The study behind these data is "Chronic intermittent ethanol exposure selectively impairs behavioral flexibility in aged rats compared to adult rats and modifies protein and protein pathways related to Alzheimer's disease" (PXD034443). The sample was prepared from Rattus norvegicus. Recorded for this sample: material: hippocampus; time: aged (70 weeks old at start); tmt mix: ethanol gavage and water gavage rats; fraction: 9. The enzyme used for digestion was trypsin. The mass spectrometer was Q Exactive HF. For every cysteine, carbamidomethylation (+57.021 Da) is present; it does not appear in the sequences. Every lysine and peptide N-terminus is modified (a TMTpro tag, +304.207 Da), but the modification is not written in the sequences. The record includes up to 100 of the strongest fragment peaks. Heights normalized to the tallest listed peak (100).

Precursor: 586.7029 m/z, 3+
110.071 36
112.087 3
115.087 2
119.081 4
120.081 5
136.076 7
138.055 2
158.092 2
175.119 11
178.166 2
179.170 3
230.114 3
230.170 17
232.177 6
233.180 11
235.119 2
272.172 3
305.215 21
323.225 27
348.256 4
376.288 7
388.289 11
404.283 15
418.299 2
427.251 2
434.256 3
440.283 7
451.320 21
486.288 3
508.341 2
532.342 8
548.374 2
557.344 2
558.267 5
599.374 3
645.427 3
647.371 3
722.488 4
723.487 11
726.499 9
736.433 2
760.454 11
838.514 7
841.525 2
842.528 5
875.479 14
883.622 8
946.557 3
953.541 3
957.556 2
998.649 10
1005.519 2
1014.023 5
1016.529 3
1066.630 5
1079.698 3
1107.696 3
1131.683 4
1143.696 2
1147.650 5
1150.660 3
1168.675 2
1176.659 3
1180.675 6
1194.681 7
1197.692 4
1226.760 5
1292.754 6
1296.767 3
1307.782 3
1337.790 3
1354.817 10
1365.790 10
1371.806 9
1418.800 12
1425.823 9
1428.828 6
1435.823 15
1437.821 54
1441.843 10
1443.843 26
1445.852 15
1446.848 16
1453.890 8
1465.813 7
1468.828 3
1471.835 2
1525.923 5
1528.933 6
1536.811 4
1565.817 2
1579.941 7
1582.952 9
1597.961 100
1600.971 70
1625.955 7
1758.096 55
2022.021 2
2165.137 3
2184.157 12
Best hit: VQLDDKK (0.90)
Mods: only the fixed ones
Chemical formula: C60[13C]21H139N13[15N]6O22
Error: +0.0 ppm
Matched intensity: 21%
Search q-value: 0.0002
Species: Rattus norvegicus
Residues the ladder does not order: none
Interpreted peaks:
305.215  whole tag
376.288  a1
404.283  b1
451.320  y1
532.342  b2
557.344  y4(2+)
645.427  b3
760.454  b4
875.479  b5
883.622  y2
998.649  y3
1226.760  y5
1307.782  b6
1337.790  y6-NH3
1354.817  y6
1758.096  prec